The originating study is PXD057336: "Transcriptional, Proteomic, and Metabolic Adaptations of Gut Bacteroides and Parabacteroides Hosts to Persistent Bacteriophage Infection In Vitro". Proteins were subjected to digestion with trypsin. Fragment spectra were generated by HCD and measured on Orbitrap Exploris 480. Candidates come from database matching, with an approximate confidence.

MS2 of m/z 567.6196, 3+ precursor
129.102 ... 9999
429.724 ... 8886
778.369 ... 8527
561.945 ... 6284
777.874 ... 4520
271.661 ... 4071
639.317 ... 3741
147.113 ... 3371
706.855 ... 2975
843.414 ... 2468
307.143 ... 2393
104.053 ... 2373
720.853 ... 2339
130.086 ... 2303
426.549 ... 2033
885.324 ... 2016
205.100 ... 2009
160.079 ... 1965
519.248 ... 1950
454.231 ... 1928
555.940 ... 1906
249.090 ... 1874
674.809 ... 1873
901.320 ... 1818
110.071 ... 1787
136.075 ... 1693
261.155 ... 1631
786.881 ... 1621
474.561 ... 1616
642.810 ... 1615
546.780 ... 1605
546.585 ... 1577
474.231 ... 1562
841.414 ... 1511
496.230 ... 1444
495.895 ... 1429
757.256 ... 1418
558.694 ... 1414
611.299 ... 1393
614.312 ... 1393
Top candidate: SRTELRDPHANYNK
Reliability: very likely
Chemical formula: C71H113N25O24 | Explained intensity: 51% | Bonds covered: 6 of 13 | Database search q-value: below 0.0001 | Residues the ladder does not order: S1-E4, L5-D7, P8-H9, A10-N11
Peak annotations: y1-H2O (129.102), b7++ (429.724), precursor-NH3+++ (561.945), b13++ (777.874), b11++ (639.317), y1 (147.113), y7 (843.414), b12++ (720.853), y1-NH3 (130.086), immonium H (110.071), immonium Y (136.075), y2 (261.155), b9++ (546.780), b4 (474.231), b7-NH3 (841.414), y10++ (614.312)